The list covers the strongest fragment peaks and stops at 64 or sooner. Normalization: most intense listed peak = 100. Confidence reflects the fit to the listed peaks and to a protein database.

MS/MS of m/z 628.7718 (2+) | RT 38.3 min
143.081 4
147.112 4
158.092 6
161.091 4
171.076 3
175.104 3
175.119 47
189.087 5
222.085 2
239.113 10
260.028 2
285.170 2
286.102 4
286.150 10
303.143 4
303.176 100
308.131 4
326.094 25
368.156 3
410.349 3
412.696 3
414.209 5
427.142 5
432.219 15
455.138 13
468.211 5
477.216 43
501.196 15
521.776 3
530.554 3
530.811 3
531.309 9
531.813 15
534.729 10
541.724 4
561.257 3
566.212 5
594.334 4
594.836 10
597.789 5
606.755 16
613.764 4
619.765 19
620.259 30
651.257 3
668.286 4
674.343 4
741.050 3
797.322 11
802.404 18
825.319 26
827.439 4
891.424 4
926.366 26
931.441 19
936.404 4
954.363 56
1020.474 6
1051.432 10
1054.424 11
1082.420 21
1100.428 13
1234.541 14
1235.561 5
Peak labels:
- 175.12: y1
- 303.18: y2
- 432.22: y3
- 561.26: y4
- 674.34: y5
- 802.40: y6
- 931.44: y7
- 534.73: y8++
- 189.09: b2
- 326.09: b3
- 455.14: b4
- 825.32: b7
- 954.36: b8
- 1082.42: b9
- 158.09: y1-NH3
- 286.15: y2-NH3
- 414.21: y3-H2O
- 1051.43: y8-NH3
- 171.08: b2-H2O
- 161.09: a2
- 427.14: a4
- 797.32: a7
- 926.37: a8
- 1054.42: a9
- 619.77: precursor-H2O++
- 620.26: precursor-NH3++
Peptide call: STDEQLEEQR and a sodium ion in place of a proton (+21.982 Da), position not fixed by the fragments - strong, 90%
Precursor neutral mass: 1255.529 Da

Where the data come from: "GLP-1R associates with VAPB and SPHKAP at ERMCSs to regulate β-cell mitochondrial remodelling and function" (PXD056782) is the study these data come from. The sample analysed here came from Rattus norvegicus. Recorded for this sample: material: beta cell line (insulinoma cells); extract: anti-FLAG co-immunoprecipitate, on-bead tryptic digest. Digestion enzyme: trypsin. Fragment spectra were generated by HCD and measured on Q Exactive.